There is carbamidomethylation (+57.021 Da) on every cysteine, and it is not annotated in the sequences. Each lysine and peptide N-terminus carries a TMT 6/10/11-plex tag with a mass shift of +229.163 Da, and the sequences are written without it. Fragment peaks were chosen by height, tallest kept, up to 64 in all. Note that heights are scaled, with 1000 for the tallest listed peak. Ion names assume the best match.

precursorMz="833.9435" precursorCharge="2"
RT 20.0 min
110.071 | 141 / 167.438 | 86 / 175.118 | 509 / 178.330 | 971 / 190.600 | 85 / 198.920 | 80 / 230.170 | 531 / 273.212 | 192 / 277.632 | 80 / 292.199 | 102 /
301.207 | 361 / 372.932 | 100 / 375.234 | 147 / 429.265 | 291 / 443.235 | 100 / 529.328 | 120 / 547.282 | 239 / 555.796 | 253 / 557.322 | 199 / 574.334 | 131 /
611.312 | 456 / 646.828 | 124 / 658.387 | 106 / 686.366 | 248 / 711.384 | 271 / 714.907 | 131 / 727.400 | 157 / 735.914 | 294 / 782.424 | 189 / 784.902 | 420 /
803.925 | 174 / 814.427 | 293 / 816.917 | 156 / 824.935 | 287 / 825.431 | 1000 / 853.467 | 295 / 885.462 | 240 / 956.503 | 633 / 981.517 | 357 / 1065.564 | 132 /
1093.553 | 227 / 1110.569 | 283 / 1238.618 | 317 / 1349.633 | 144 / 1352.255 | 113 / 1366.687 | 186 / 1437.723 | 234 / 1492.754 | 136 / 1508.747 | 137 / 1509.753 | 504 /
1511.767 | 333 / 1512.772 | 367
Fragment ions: 175.118 [y1 +R]; 375.234 [y3 +SL]; 574.334 [y5 +QA]; 711.384 [y6 +H]; 782.424 [y7 +A]; 853.467 [y8 +A]; 981.517 [y9 +Q]; 1110.569 [y10 +E]; 555.796 [y10++]; 1238.618 [y11 +Q]; 1366.687 [y12 +Q]; 301.207 [b1 +A]; 429.265 [b2 +Q]; 557.322 [b3 +Q]; 686.366 [b4 +E]; 814.427 [b5 +Q]; 885.462 [b6 +A]; 956.503 [b7 +A]; 1093.553 [b8 +H]; 547.282 [b8++]; 611.312 [b9++ +Q]; 646.828 [b10++ +A]; 1492.754 [b12 +SL]; 1349.633 [y12-NH3]; 273.212 [a1]; 529.328 [a3]; 1065.564 [a8]; 824.935 [p-H2O++]; 825.431 [p-NH3++]; 110.071 [imm(H)]; 230.170 [tag ion]
Candidate: AQQEQAAHQASLR
ID confidence: very high
Mass error: -1.5 ppm
Intensity explained: 65%
Cleavages seen: 11 of 12
Protein: Transforming acidic coiled-coil-containing protein 2 (TACC2, O95359)
Species: Homo sapiens
Precursor neutral mass: 1665.872 Da
Order not fixed by the main ion series: S11-L12

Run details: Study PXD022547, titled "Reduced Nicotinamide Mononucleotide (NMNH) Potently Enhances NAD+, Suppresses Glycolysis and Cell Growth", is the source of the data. Biological source: Homo sapiens. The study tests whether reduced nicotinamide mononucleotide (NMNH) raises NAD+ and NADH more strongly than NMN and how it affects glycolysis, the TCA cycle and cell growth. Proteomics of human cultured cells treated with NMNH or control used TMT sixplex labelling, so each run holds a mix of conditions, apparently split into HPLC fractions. The sample: material: cultured cells. The peptides result from digestion with trypsin. Acquisition details: instrument Orbitrap Fusion Lumos, fragmentation HCD.